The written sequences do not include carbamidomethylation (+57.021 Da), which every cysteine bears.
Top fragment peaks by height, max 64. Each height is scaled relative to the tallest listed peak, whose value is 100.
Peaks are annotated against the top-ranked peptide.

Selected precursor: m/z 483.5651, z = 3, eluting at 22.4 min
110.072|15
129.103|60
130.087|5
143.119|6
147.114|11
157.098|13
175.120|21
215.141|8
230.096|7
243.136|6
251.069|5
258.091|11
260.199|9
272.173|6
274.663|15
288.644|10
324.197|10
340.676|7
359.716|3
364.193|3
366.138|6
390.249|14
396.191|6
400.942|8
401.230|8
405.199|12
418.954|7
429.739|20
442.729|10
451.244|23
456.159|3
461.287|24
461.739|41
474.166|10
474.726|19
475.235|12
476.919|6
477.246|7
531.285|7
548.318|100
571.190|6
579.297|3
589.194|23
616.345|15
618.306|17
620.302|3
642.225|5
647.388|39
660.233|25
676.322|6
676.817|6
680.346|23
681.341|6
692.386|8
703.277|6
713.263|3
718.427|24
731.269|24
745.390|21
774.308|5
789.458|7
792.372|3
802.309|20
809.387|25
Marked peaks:
m/z 175.12: y1+ +R
m/z 390.25: y3+ +SK
m/z 461.29: y4+ +A
m/z 548.32: y5+ +S
m/z 274.66: y5++
m/z 647.39: y6+ +V
m/z 324.20: y6++
m/z 718.43: y7+ +A
m/z 359.72: y7++
m/z 789.46: y8+ +A
m/z 676.32: y13++
m/z 258.09: b2+ +PC
m/z 474.17: b4+ +SE
m/z 589.19: b5+ +D
m/z 660.23: b6+ +A
m/z 731.27: b7+ +A
m/z 802.31: b8+ +A
m/z 456.16: b4-H2O+
m/z 571.19: b5-H2O+
m/z 642.23: b6-H2O+
m/z 713.26: b7-H2O+
m/z 230.10: a2+
m/z 703.28: a7+
m/z 774.31: a8+
m/z 676.82: y13++ isotope
Call: PCSEDAAAVSASKR
Posterior probability: 99%
Molecular formula: C57H97N19O23S
Precursor mass error: +0.6 ppm
Explained intensity: 47%
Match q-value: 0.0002
Protein match: Deoxyuridine 5'-triphosphate nucleotidohydrolase (Dut, Q9CQ43)
Organism: Mus musculus
Neutral mass: 1447.673 Da
Order taken from the database: S3-E4, S12-K13

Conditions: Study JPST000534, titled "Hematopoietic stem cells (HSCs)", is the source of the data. The sample was taken from Mus musculus. Sample conditions: material: hematopoietic stem cells. The proteins were cleaved with trypsin. Instrument: Orbitrap Fusion Lumos.